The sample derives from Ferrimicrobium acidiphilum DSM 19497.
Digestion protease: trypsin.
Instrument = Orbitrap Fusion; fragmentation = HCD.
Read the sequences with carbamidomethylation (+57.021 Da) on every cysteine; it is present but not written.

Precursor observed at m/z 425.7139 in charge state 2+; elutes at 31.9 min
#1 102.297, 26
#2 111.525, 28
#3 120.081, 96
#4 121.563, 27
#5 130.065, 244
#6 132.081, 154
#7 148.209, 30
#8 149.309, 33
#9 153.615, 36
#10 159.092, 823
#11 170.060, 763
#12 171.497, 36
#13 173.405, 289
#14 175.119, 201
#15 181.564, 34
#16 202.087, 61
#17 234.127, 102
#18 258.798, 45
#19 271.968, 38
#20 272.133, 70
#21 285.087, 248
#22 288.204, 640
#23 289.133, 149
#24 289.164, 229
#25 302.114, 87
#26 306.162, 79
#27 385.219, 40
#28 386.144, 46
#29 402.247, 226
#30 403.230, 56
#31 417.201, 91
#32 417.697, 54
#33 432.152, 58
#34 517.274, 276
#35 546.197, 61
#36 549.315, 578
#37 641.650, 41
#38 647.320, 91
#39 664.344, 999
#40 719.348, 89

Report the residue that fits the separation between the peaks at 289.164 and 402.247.
The residue matching the gap of 113.083 is leucine or isoleucine (L/I), residue mass 113.084.

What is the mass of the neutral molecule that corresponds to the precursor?
Result 849.413 Da; calc: (m/z − 1.00728) × 2.

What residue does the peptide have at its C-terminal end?
It is arginine (R).

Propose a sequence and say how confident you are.
WDFIGGR
Match confidence: near certain

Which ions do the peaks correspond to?
175.119 (y(1) +R); 289.164 (y(3) +GG); 402.247 (y(4) +I); 549.315 (y(5) +F); 664.344 (y(6) +D); 302.114 (b(2) +WD); 272.133 (y(3)-NH3); 385.219 (y(4)-NH3); 647.320 (y(6)-NH3); 417.201 (p-NH3++); 120.081 (Imm-F); 159.092 (Imm-W)